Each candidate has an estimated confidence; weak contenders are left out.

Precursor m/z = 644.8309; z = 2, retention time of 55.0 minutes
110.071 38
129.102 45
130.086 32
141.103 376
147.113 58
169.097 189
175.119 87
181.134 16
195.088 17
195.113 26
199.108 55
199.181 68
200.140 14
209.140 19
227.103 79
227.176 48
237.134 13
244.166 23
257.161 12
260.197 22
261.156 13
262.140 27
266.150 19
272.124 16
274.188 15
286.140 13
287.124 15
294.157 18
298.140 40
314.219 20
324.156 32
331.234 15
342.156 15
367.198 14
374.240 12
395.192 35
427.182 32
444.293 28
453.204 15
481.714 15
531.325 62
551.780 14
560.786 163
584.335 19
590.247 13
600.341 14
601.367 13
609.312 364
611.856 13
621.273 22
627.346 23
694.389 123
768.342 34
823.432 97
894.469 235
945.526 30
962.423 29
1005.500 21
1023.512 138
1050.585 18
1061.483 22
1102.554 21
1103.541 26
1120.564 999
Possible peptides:
1) APPEAEYSGLVR, probability 0.99
Mods: none | Molecular formula: C57H89N15O19 | Bonds covered: 10 of 11 | Residues the ladder does not order: G9-L10
Identified fragments: {"a2": 141.10, "b2": 169.10, "y1": 175.12, "int. PP": 195.11, "int. PE-CO": 199.11, "int. PE": 227.10, "y2-NH3": 257.16, "b3": 266.15, "y2": 274.19, "int. PEA": 298.14, "int. PPE": 324.16, "a4": 367.20, "b4": 395.19, "int. PEAE": 427.18, "y4": 444.29, "y5": 531.33, "y10-H2O²⁺": 551.78, "y10²⁺": 560.79, "int. PEAEY": 590.25, "y11²⁺": 609.31, "y6": 694.39, "y7": 823.43, "y8": 894.47, "y9-H2O": 1005.50, "y9": 1023.51, "y10-H2O": 1102.55, "y10-NH3": 1103.54, "y10": 1120.56}

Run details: Sample from Homo sapiens. Conditions of this sample: clinical group: histologically normal; time: fetal; material: placenta; extract: basic reversed-phase peptide fractionation; method: basic reversed-phase fractionation, LTQ Orbitrap Elite; fraction: 21. Ion dissociation was performed by HCD.